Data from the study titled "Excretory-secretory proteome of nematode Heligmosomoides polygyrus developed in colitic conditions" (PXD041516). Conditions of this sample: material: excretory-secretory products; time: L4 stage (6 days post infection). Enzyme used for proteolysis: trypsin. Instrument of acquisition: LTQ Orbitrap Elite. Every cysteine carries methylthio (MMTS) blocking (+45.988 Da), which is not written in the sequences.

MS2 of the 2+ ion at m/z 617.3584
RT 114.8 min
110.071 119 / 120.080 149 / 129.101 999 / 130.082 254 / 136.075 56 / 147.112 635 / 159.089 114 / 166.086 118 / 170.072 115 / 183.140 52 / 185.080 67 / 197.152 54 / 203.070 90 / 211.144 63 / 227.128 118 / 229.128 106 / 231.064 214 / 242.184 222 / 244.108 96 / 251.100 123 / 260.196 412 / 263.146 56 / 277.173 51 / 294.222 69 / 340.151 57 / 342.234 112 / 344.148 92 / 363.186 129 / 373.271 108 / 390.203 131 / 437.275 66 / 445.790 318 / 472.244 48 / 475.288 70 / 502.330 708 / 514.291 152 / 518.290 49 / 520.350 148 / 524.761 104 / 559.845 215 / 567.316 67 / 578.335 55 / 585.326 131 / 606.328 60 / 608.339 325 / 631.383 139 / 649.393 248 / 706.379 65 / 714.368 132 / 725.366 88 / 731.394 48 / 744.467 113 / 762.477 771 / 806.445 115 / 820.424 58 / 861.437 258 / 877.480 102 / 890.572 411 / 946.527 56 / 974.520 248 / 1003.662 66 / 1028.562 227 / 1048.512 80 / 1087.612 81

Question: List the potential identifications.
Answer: DDLKLEFLLK
Assignment confidence: confident, 99%

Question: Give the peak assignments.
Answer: y1 (147.112) | y2 (260.196) | y4 (520.350) | y5 (649.393) | y6 (762.477) | y7 (890.572) | y7 2+ (445.790) | y8 (1003.662) | y8 2+ (502.330) | y9 2+ (559.845) | b2 (231.064) | b3 (344.148) | b4 (472.244) | b5 (585.326) | b6 (714.368) | b7 (861.437) | b8 (974.520) | b9 (1087.612) | y1-H2O (129.101) | y5-H2O (631.383) | y6-H2O (744.467) | y7-NH3 2+ (437.275) | b5-H2O (567.316) | a2 (203.070) | a8 (946.527) | internal LEF (390.203) | immonium F (120.080)

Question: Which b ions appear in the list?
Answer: b2, b3, b4, b5, b6, b7, b8 and b9.

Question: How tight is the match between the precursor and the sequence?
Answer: The calculated m/z comes out at 617.3581, for an error of +0.5 ppm.